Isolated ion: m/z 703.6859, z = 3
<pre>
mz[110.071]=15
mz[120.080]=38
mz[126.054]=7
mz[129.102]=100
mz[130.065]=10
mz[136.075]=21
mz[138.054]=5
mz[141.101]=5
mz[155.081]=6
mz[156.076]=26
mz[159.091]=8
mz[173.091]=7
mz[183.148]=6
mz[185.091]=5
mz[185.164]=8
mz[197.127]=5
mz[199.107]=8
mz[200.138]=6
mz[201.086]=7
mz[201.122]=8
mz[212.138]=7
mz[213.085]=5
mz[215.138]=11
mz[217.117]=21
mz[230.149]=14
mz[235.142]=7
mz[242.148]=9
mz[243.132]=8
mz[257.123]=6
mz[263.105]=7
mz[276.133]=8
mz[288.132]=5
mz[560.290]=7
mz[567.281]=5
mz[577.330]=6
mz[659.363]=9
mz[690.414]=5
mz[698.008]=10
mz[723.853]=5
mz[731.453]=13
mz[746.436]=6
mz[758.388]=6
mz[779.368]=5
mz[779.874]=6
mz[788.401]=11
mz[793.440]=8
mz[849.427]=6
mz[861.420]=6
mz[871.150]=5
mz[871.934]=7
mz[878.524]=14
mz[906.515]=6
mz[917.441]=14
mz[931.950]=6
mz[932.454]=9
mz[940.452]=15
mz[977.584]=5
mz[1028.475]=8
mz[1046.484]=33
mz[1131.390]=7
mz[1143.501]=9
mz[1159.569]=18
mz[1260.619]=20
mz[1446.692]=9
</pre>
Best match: TKGTFQWTIEEEVRFTH
Est. probability: 0.99
PTMs: none
Formula: C96H141N25O29
Precursor error: +1.5 ppm
Species: Homo sapiens
Stretches of unproven order: T1-K2, G3-T4, F5-Q6, R14-F15
Matched peaks: 156.076 -> y1 +H, 257.123 -> y2 +T, 560.290 -> y4 +RF, 659.363 -> y5 +V, 788.401 -> y6 +E, 917.441 -> y7 +E, 1046.484 -> y8 +E, 1159.569 -> y9 +I, 1260.619 -> y10 +T, 1446.692 -> y11 +W, 723.853 -> y11++, 861.420 -> y13++ +FQ, 940.452 -> y15++ +GT, 230.149 -> b2 +TK, 849.427 -> b7, 1028.475 -> y8-H2O, 779.368 -> y12-NH3++, 212.138 -> b2-H2O, 932.454 -> b8-H2O, 698.008 -> prec-NH3+++, 197.127 -> internal TI-H2O, 215.138 -> internal TI, 243.132 -> internal IE, 276.133 -> internal FQ, 288.132 -> internal WT, 110.071 -> imm. H, 120.080 -> imm. F, 159.091 -> imm. W, 779.874 -> y12-NH3++ 13C

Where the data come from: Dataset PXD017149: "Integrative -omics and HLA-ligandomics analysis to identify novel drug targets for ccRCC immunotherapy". The biological material was derived from Homo sapiens. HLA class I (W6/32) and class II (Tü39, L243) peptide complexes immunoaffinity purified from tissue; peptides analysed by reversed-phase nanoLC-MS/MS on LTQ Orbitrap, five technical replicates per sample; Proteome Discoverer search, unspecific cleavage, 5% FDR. Experimental condition: material: tumor tissue; clinical group: clear cell renal cell carcinoma; extract: HLA class II peptides (Tü39 and L243 immunoprecipitation). The analysis was done without digesting the sample with a protease. The fragmentation method was HCD, and the measurements were made on LTQ Orbitrap.